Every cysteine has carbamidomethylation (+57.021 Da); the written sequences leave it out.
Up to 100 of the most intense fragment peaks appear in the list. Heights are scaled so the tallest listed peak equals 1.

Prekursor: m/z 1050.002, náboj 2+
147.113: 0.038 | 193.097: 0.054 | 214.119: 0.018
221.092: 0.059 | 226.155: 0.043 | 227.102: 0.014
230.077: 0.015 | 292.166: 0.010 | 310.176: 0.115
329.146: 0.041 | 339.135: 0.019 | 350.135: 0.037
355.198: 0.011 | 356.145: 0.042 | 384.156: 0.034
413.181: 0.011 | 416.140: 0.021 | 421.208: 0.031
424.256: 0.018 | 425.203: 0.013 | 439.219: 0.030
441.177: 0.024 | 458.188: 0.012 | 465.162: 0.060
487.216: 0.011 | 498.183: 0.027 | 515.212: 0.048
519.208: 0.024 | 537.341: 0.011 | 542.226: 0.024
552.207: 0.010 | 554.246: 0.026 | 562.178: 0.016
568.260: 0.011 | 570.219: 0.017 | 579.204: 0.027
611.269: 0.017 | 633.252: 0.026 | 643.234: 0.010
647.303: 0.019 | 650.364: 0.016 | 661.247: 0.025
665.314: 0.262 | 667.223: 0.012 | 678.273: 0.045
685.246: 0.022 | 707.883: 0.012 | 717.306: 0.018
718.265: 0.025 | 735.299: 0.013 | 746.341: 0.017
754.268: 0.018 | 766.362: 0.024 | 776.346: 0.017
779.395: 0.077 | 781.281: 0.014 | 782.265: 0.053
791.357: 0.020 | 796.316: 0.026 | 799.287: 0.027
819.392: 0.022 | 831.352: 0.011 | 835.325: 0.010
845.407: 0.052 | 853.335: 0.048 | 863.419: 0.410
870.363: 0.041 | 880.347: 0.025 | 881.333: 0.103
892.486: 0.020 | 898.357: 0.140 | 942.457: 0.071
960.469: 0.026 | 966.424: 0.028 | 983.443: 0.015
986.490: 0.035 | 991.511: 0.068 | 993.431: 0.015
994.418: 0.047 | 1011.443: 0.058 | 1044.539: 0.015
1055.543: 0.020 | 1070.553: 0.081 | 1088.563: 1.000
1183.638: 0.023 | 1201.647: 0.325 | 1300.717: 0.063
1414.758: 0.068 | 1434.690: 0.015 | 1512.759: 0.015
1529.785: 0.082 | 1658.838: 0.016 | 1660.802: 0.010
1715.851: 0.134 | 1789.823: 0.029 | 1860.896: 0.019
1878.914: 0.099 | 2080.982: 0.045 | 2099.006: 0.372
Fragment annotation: 147.11 y1, 310.18 y2, 439.22 y3, 568.26 y4, 665.31 y5, 766.36 y6, 863.42 y7, 991.51 y8, 1088.56 y9, 1201.65 y10, 1300.72 y11, 1414.76 y12, 707.88 y12 2+, 1529.79 y13, 1658.84 y14, 1715.85 y15, 1878.91 y16, 221.09 b2, 384.16 b3, 441.18 b4, 570.22 b5, 685.25 b6, 799.29 b7, 898.36 b8, 1011.44 b9, 1434.69 b13, 1789.82 b16, 292.17 y2-H2O, 421.21 y3-H2O, 647.30 y5-H2O, 845.41 y7-H2O, 1070.55 y9-H2O, 1183.64 y10-H2O, 1512.76 y13-NH3, 1860.90 y16-H2O, 552.21 b5-H2O, 781.28 b7-H2O, 782.27 b7-NH3, 880.35 b8-H2O, 881.33 b8-NH3, 993.43 b9-H2O, 994.42 b9-NH3, 193.10 a2, 413.18 a4, 542.23 a5, 870.36 a8, 983.44 a9, 2099.01 p, 214.12 internal NV, 226.16 internal PK, 227.10 internal PE, 230.08 internal DN, 329.15 internal DNV, 350.14 internal YGE, 356.15 internal PEE, 416.14 internal GEDN, 424.26 internal NVIP, 425.20 internal PTPE, 458.19 internal EDNV, 465.16 internal YGED, 519.21 internal PEEY, 554.25 internal PTPEE, 717.31 internal PTPEEY
Top candidate: GYYGEDNVIPKPTPEEYK - secure, 99%
PTMs: none; Molecular formula: C96H139N21O32; Calculated monoisotopic mass: 2097.9895 Da; Intensity explained: 84%; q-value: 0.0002; Protein match: Cytochrome bc1 complex cytochrome b subunit (petB2, A0ABY3ZA91); Residues: 519-536

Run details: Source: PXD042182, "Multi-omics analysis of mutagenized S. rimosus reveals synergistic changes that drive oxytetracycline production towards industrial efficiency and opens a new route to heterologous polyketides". The sample under study is from Streptomyces rimosus subsp. rimosus. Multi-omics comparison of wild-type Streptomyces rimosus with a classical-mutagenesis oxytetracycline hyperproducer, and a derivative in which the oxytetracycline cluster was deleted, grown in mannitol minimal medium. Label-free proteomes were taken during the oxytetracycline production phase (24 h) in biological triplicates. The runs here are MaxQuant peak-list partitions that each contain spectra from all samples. Digestion was done with trypsin. What were the spectra measured on? Q Exactive HF. Charge deconvolution was applied to those fragments whose charge was readable.